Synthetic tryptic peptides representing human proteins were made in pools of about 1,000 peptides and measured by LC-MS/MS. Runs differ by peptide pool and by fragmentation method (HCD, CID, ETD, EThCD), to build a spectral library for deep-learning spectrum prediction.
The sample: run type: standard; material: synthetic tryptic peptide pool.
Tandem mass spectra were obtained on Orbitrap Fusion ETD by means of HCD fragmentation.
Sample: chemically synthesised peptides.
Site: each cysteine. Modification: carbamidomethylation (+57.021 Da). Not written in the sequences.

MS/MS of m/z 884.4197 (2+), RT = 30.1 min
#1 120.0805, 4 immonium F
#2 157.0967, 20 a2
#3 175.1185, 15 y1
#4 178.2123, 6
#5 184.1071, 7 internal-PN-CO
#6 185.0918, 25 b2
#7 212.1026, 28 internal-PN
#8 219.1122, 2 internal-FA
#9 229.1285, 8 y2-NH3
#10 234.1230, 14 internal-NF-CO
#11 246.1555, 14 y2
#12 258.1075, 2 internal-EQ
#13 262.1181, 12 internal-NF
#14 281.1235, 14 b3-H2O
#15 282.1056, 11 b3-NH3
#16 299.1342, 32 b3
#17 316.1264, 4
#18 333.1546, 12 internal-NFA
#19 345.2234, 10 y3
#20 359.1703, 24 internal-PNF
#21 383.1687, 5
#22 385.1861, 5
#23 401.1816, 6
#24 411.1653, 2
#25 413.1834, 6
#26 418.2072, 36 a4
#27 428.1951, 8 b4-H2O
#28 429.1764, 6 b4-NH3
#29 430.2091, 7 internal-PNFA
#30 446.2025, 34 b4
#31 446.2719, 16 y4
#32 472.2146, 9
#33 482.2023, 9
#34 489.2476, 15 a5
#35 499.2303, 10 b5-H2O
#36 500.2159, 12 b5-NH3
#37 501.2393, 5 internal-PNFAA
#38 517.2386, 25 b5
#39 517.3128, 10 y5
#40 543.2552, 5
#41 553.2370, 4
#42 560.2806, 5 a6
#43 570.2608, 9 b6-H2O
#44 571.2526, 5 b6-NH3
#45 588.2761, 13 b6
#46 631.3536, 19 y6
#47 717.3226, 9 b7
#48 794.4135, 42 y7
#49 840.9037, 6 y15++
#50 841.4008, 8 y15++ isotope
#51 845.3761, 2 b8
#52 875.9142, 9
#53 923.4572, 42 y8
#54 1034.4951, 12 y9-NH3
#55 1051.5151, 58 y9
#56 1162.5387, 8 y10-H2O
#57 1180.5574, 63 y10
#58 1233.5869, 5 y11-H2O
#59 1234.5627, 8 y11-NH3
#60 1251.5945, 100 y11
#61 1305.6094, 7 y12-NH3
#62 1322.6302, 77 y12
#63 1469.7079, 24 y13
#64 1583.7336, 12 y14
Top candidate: SPNFAAEQEYNATVAR
Est. probability: 99%
Modified residues: none
Chemical formula: C76H114N22O27
Explained intensity: 93%
Observed mass: 1766.825 Da
Residues the ladder does not order: none